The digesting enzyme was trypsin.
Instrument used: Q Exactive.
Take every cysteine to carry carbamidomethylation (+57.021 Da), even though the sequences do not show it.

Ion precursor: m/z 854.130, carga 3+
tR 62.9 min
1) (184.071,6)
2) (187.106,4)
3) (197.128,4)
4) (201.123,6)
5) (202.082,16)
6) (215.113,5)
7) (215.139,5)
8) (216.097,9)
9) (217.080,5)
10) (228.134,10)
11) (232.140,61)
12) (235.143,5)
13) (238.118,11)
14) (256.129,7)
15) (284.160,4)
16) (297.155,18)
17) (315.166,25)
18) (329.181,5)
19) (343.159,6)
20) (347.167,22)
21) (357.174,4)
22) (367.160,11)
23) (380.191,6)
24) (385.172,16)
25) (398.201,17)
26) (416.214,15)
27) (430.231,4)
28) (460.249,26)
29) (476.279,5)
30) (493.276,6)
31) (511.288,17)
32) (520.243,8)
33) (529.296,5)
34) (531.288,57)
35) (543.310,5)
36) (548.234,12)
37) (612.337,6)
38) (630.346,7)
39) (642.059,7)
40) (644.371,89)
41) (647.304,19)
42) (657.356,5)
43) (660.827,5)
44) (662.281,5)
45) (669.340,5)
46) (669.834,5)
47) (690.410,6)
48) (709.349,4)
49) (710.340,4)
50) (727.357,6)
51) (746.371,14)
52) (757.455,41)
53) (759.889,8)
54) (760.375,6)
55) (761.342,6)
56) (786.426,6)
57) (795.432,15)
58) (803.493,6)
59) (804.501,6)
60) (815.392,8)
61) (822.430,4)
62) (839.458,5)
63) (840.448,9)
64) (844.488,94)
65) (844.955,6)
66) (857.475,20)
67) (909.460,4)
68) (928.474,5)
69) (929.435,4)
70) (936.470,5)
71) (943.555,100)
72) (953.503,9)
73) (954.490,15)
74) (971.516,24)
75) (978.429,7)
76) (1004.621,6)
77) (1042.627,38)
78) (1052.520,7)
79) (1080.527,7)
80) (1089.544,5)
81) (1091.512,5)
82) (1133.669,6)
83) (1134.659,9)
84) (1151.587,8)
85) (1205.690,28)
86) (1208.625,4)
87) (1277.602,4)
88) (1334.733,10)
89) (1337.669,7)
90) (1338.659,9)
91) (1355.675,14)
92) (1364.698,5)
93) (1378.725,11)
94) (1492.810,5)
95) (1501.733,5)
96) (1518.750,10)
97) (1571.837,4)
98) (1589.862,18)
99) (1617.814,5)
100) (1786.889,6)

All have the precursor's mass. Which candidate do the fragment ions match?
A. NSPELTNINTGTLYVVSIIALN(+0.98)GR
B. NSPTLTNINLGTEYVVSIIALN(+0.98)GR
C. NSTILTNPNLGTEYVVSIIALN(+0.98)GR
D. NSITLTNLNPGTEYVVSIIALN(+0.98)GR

D, which is NSITLTNLNPGTEYVVSIIALN(+0.98)GR.

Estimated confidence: 99%
Peak labels: b2-H2O at 184.07 | VS internal at 187.11 | IT-H2O internal at 197.13 | SI internal at 201.12 | b2 at 202.08 | y2-NH3 at 215.11 | IT internal at 215.14 | TN internal at 216.10 | NL internal at 228.13 | y2 at 232.14 | PGT-H2O internal at 238.12 | PGT internal at 256.13 | b3-H2O at 297.16 | b3 at 315.17 | LTN internal at 329.18 | y3 at 347.17 | ALN(+0.98)G internal at 357.17 | PGTE internal at 385.17 | b4-H2O at 398.20 | b4 at 416.21 | TLTN internal at 430.23 | y4 at 460.25 | b5-H2O at 511.29 | b5 at 529.30 | y5 at 531.29 | PGTEY internal at 548.23 | b6-H2O at 612.34 | b6 at 630.35 | y6 at 644.37 | PGTEYV internal at 647.30 | b7-NH3 at 727.36 | y7 at 757.46 | y15-H2O++ at 786.43 | y15++ at 795.43 | b8-H2O at 839.46 | b8-NH3 at 840.45 | y8 at 844.49 | b8 at 857.48 | y9 at 943.56 | b9-H2O at 953.50 | b9-NH3 at 954.49 | b9 at 971.52 | y10 at 1042.63 | y11 at 1205.69 | b12-H2O at 1208.63 | y12 at 1334.73 | b13-H2O at 1337.67 | b13-NH3 at 1338.66 | b13 at 1355.68 | y14 at 1492.81 | b14-NH3 at 1501.73 | b14 at 1518.75 | y15-H2O at 1571.84 | y15 at 1589.86 | b15 at 1617.81 | b17-NH3 at 1786.89